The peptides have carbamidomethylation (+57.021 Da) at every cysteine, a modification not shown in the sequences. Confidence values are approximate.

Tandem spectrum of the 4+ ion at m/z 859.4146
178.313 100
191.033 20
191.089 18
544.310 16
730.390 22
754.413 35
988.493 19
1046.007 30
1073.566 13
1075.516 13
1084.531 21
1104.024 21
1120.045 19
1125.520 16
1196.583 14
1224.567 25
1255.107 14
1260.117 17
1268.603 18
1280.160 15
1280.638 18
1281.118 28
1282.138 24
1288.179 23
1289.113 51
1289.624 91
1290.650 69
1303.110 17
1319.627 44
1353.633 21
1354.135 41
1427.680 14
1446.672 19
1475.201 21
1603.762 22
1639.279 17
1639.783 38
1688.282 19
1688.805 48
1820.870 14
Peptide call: DVQALWTNDHALAWHLSDDFREDPVAWAR (90%)
PTMs: none
Chemical formula: C155H220N44O46
Monoisotopic mass: 3433.6228 Da
Cleavages seen: 13 of 28
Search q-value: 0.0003
Taxon: Homo sapiens
Assignments: 544.310 c5 | 730.390 c6 | 988.493 c17(2+) | 1046.007 c18(2+) | 1084.531 z18(2+) | 1120.045 z19(2+) | 1196.583 y20(2+) | 1255.107 c21(2+) | 1268.603 c11 | 1303.110 z22(2+) | 1319.627 c22(2+) | 1353.633 z23(2+) | 1354.135 z23(2+) isotope | 1446.672 z24(2+) | 1475.201 c25(2+) | 1603.762 c27(2+) | 1639.279 c28(2+) | 1639.783 c28(2+) isotope

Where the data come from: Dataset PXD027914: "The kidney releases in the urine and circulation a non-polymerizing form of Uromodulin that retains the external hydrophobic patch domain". Sample from Homo sapiens. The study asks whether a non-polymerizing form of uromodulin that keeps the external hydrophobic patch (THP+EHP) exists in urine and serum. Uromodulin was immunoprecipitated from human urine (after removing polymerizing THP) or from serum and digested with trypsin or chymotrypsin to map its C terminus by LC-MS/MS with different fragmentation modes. The sample: method: Orbitrap Fusion Lumos, trypsin digest, EThcD. The proteins underwent trypsin digestion. Fragmentation mode: EThcD.